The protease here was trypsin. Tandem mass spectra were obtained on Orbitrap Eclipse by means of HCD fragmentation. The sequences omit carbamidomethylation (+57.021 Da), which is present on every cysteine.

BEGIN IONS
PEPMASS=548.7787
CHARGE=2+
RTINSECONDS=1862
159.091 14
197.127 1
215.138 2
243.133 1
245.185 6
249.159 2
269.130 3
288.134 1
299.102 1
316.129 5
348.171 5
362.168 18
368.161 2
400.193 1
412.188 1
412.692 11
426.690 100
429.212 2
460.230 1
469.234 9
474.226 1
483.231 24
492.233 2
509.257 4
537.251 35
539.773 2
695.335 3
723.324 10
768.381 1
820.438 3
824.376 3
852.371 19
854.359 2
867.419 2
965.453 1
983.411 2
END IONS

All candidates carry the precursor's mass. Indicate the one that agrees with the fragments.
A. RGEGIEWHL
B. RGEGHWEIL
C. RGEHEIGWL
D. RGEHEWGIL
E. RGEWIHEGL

Candidate B. Per candidate, the matched b and y ions number 3 for A, 10 for B, 2 for C, 5 for D and 2 for E.

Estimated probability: 98%
Matched peaks: [(159.091, "immonium W"), (215.138, "int EI-CO"), (243.133, "int EI"), (245.185, "y2"), (269.130, "b5^2"), (288.134, "int WE-CO"), (316.129, "int WE"), (362.168, "b6^2"), (400.193, "b4"), (426.690, "b7^2"), (429.212, "int WEI"), (474.226, "b8-H2O^2"), (483.231, "b8^2"), (509.257, "a5"), (537.251, "b5"), (539.773, "precursor-H2O^2"), (695.335, "a6"), (723.324, "b6"), (824.376, "a7"), (852.371, "b7"), (965.453, "b8")]